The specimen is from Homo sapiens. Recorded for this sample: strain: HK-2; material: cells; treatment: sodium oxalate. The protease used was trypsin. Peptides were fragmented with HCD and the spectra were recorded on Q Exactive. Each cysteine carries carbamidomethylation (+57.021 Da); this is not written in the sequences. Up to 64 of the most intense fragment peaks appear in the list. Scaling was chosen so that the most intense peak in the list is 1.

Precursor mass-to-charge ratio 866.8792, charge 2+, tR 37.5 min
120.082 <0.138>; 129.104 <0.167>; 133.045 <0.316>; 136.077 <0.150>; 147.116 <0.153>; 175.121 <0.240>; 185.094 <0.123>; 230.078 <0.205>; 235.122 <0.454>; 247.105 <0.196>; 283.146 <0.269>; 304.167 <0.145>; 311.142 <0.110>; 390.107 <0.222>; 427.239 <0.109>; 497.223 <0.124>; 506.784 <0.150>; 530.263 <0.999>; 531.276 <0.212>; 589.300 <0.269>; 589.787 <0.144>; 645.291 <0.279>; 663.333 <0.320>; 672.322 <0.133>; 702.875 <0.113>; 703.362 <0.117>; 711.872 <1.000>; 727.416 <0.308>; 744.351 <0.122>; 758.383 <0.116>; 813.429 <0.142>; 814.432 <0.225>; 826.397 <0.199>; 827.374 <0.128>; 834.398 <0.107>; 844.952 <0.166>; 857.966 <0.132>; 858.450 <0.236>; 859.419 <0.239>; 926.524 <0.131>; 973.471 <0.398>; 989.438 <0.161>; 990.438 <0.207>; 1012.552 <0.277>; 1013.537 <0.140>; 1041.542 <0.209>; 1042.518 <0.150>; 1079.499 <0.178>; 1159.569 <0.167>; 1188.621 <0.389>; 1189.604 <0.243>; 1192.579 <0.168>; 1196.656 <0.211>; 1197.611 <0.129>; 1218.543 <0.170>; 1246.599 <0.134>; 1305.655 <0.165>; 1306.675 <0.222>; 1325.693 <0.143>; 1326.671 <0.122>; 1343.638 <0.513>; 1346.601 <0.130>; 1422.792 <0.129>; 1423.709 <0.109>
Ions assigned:
ion	m/z
imm C(cam)	133.045
y1	175.121
b2	230.078
y2	304.167
b3	390.107
y4	530.263
y5	645.291
y11 2+	672.322
y6	758.383
y7	859.419
y8	973.471
y11	1343.638
Peptide call: DNCPSWNTIDPEER
How sure: confident, 99%
Other possibilities: none
PTMs: only the fixed ones
Formula: C71H105N21O28S
Error: +16.1 ppm
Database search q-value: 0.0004
Organism: Homo sapiens
Specificity: one end was not made by the enzyme
Order taken from the database: D1-N2, P4-W6, P11-E12